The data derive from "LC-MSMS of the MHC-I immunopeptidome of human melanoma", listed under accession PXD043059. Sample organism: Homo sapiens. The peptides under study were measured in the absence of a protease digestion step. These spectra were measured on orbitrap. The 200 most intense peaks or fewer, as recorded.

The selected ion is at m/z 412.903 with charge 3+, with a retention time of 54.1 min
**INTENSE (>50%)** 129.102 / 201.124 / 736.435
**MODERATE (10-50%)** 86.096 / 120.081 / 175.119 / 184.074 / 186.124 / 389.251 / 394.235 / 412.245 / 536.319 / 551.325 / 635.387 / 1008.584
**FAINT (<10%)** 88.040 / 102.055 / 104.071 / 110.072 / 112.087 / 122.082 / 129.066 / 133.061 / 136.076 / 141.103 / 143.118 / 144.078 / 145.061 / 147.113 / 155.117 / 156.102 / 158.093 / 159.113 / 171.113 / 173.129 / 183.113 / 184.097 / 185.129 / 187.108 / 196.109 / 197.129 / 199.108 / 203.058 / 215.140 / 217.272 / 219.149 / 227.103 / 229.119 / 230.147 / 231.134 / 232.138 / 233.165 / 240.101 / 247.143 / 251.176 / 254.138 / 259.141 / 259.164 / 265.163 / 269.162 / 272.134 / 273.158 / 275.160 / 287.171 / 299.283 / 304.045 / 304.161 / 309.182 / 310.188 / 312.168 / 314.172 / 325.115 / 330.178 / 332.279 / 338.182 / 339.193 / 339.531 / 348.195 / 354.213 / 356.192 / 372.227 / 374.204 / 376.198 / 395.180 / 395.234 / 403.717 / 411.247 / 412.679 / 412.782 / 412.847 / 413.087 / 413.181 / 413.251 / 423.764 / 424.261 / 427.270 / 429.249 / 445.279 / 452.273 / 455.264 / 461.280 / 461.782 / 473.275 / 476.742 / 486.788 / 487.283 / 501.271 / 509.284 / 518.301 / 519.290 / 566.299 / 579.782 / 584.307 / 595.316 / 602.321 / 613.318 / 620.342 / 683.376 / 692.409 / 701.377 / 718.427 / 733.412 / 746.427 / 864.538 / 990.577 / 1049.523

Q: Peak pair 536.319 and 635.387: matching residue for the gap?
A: The match is valine (V): gap 99.068, residue mass 99.068.

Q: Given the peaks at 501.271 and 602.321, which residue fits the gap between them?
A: Gap 101.050: threonine (T), residue mass 101.048.

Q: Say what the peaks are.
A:
175.119 y1+ +R
389.251 y3+ +IT
536.319 y4+ +F
635.387 y5+ +V
736.435 y6+ +T
864.538 y7+ +K
461.280 y8++ +G
1008.584 y9+ +S
229.119 b2+ +DI
501.271 b5+ +SGK
602.321 b6+ +T
701.377 b7+ +V
158.093 y1-NH3+
259.141 y2-NH3+
372.227 y3-NH3+
186.124 y3-H2O++
519.290 y4-NH3+
718.427 y6-H2O+
423.764 y7-H2O++
452.273 y8-H2O++
990.577 y9-H2O+
584.307 b6-H2O+
683.376 b7-H2O+
88.040 a1+
201.124 a2+
473.275 a5+
145.061 int SG
197.129 int IT-H2O
215.140 int IT
219.149 int VF-CO
247.143 int VF
269.162 int GKT-H2O
273.158 int SGK
287.171 int GKT
348.195 int TVF
374.204 int SGKT
86.096 imm(L/I)
112.087 imm(R-NH3)
120.081 imm(F)
461.782 y8++ isotope

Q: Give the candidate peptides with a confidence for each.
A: DISGKTVFITR, 99%